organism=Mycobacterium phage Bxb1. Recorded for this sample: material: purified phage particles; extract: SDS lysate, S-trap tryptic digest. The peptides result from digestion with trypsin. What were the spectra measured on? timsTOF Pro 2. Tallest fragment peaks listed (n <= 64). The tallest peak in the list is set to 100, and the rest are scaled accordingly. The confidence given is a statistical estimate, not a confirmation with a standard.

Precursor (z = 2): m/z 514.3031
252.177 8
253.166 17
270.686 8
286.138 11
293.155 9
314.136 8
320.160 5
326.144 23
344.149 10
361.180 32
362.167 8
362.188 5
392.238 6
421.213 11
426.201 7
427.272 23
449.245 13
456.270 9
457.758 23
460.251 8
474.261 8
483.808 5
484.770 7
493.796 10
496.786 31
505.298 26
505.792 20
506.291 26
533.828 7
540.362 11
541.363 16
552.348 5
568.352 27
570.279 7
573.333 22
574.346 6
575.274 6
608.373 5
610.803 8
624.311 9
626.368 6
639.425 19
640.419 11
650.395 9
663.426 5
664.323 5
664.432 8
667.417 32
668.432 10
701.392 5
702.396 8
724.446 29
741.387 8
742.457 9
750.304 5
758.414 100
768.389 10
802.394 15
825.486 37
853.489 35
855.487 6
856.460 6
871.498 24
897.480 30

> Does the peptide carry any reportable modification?
No reportable modification.

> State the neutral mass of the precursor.
1026.592 Da; that is (m/z − 1.00728) times 2.

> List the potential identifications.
{"LRGQLVGER": "near certain"}

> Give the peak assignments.
253.17 is b2-NH3, 286.14 is internal VGE, 361.18 is y3, 449.25 is y8-NH3++, 457.76 is y8++, 460.25 is y4, 505.30 is p-H2O++, 505.79 is p-NH3++, 540.36 is a5, 568.35 is b5, 573.33 is y5, 639.43 is a6, 650.40 is b6-NH3, 667.42 is b6, 701.39 is y6, 724.45 is b7, 741.39 is y7-NH3, 758.41 is y7, 825.49 is a8, 853.49 is b8, 897.48 is y8-NH3